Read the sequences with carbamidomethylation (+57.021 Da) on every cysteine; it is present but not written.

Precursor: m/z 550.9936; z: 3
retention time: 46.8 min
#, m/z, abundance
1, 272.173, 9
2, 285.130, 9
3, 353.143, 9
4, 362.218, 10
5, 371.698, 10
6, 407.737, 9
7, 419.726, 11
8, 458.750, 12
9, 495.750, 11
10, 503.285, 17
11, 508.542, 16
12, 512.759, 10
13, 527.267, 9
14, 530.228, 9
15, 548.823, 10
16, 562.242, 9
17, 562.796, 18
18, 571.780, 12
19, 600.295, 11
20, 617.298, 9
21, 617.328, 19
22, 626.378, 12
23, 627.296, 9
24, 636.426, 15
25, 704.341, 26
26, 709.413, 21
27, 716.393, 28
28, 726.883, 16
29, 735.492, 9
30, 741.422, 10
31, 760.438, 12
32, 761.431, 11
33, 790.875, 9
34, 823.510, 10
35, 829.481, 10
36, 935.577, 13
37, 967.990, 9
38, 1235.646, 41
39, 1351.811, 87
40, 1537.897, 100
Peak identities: 503.285: y4+; 617.328: y5+; 716.393: y6+; 829.481: y7+; 1351.811: y12+; 1537.897: y13+; 626.378: b5+; 362.218: b6++; 935.577: b8+; 600.295: y5-NH3+; 760.438: y13-H2O++; 272.173: a2+
Best candidate: IWGRLPVLVNDQLK (confidence 0.99)
Molecular formula: C77H127N21O19; Mass error: -1.7 ppm; Bond coverage: 8 of 13

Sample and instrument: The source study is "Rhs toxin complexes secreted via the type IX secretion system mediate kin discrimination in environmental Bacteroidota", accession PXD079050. The sample comes from Chryseobacterium nematophagum. Recorded for this sample: material: culture supernatant (secreted proteins); time: overnight culture; extract: TCA precipitation. Digestion enzyme: trypsin. Data were collected on timsTOF HT.